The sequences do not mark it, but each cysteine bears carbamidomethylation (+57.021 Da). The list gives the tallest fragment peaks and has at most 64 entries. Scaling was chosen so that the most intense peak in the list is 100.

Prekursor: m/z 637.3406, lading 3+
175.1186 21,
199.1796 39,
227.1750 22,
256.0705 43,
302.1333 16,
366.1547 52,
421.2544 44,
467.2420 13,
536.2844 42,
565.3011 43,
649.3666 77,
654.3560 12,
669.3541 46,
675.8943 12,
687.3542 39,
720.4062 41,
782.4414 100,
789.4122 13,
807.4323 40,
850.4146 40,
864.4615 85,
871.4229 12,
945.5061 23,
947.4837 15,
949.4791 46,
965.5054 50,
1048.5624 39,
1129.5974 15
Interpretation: KPLDGSALYTGSALDFVR (confidence 99%)
Formula: C86H136N22O27
Calculated monoisotopic mass: 1908.9945 Da
Error: +2.8 ppm
Explained intensity: 57%
Backbone bonds with an ion: 10 of 17
Source protein: Collagen alpha-3(VI) chain (COL6A3, P12111)
Residues: 516-533
Species: Homo sapiens
Neutral mass: 1909.000 Da
Order not shown by the fragments: K1-A7, F16-V17
Ion assignments:
- y1, 175.12
- y3, 421.25
- y4, 536.28
- y5, 649.37
- y6, 720.41
- y7, 807.43
- y8, 864.46
- y9, 965.51
- b7, 669.35
- b8, 782.44
- b9, 945.51
- y7-H2O, 789.41
- y9-H2O, 947.48

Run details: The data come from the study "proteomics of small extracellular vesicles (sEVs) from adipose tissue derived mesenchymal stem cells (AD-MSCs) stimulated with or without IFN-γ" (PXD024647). Sample origin: Homo sapiens. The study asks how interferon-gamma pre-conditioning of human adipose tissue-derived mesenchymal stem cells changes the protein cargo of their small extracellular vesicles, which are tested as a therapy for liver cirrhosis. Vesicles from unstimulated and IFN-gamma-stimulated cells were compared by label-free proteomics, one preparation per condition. Conditions of this sample: strain: adipose tissue-derived mesenchymal stem cells (passage 4); material: small extracellular vesicles from culture supernatant; treatment: none (control); medium: serum-free advanced DMEM with GlutaMAX; time: 48 h conditioning; extract: ultracentrifugation-enriched small extracellular vesicles, tryptic digest. The protease here was trypsin. Instrument for these spectra: Q Exactive HF.